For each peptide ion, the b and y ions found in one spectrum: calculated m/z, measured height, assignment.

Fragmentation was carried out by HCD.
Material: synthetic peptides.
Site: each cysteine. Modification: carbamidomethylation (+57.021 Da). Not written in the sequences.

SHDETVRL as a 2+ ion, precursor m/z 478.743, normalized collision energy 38
132.10|20 (y1)
225.10|980 (b2)
288.20|50 (y2)
340.13|120 (b3)
387.27|60 (y3)
413.20|40 (b7^2)
435.23|300 (y7^2)
469.17|20 (b4)
488.32|190 (y4)
570.22|30 (b5)
617.36|450 (y5)
732.39|1000 (y6)
869.45|10 (y7)

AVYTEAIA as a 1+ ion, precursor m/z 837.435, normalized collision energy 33
171.11|609 (b2)
203.14|275 (y2)
334.18|753 (b3)
435.22|594 (b4)
564.27|1000 (b5)
635.30|971 (b6)

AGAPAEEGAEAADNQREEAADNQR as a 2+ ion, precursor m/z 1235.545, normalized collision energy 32
175.12|140 (y1)
297.16|20 (b4)
303.18|40 (y2)
368.19|30 (b5)
417.22|1000 (y3)
497.24|30 (b6)
532.25|60 (y4)
603.28|40 (y5)
626.28|60 (b7)
674.32|220 (y6)
683.30|30 (b8)
723.32|20 (y12^2)
754.34|40 (b9)
758.84|20 (y13^2)
794.36|200 (y14^2)
803.36|70 (y7)
858.88|30 (y15^2)
883.38|60 (b10)
894.40|20 (y16^2)
922.91|310 (y17^2)
932.41|60 (y8)
954.42|30 (b11)
987.43|190 (y18^2)
1025.45|20 (b12)
1051.95|10 (y19^2)
1084.46|10 (b22^2)
1136.00|90 (y21^2)
1140.48|180 (b13)
1171.52|70 (y22^2)
1200.03|20 (y23^2)
1216.57|20 (y10)
1330.61|280 (y11)
1445.64|20 (y12)
1538.68|30 (b16)
1587.71|10 (y14)
1667.73|20 (b17)
1796.77|50 (b18)
1938.84|30 (b20)

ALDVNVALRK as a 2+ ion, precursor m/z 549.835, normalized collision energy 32
147.11|70 (y1)
185.13|450 (b2)
300.16|930 (b3)
303.21|80 (y2)
350.73|70 (y6^2)
399.22|90 (b4)
400.26|210 (y7^2)
416.30|100 (y3)
457.77|420 (y8^2)
487.34|560 (y4)
513.27|80 (b5)
514.32|240 (y9^2)
586.40|320 (y5)
612.34|60 (b6)
700.45|1000 (y6)
799.51|360 (y7)
914.54|980 (y8)
952.56|40 (b9)
1027.63|20 (y9)

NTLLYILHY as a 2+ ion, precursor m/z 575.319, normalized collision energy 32
182.08|40 (y1)
216.10|530 (b2)
319.14|1000 (y2)
329.18|240 (b3)
354.69|10 (y5^2)
432.22|370 (y3)
442.27|40 (b4)
545.31|220 (y4)
708.37|550 (y5)
821.46|510 (y6)
934.54|280 (y7)
1035.59|10 (y8)

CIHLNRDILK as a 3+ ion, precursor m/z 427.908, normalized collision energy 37
147.11|730 (y1)
187.14|20 (y3^2)
260.20|220 (y2)
274.12|110 (b2)
373.28|70 (y3)
379.73|30 (y6^2)
397.71|60 (b6^2)
411.18|290 (b3)
436.27|90 (y7^2)
455.22|1000 (b7^2)
488.31|20 (y4)
504.80|260 (y8^2)
511.76|50 (b8^2)
524.26|40 (b4)
638.31|40 (b5)
644.41|30 (y5)
758.45|230 (y6)
794.41|10 (b6)
871.54|280 (y7)
909.44|200 (b7)
1008.59|10 (y8)
1022.52|20 (b8)

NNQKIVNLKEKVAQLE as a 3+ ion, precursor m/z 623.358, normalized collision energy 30
148.06|1000 (y1)
229.09|300 (b2)
261.14|820 (y2)
349.20|20 (b6^2)
357.15|230 (b3)
389.20|80 (y3)
406.22|70 (b7^2)
460.24|50 (y4)
462.77|30 (b8^2)
472.77|80 (y8^2)
485.25|70 (b4)
526.81|20 (b9^2)
529.32|80 (y9^2)
586.34|140 (y10^2)
591.34|100 (b10^2)
598.33|240 (b5)
635.87|120 (y11^2)
655.38|80 (b11^2)
687.40|100 (y6)
692.41|220 (y12^2)
697.40|180 (b6)
704.92|120 (b12^2)
740.44|130 (b13^2)
756.46|220 (y13^2)
804.47|410 (b14^2)
811.44|170 (b7)
816.45|270 (y7)
820.49|110 (y14^2)
861.01|140 (b15^2)
877.51|40 (y15^2)
924.53|100 (b8)
944.54|150 (y8)
1171.67|30 (y10)

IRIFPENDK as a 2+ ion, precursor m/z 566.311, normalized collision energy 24
147.11|480 (y1)
262.14|310 (y2)
270.19|130 (b2)
376.18|440 (y3)
383.28|50 (b3)
493.26|40 (b8^2)
509.77|60 (y8^2)
530.34|1000 (b4)
602.28|560 (y5)
749.35|90 (y6)
756.44|540 (b6)
862.43|260 (y7)
870.48|270 (b7)
985.51|830 (b8)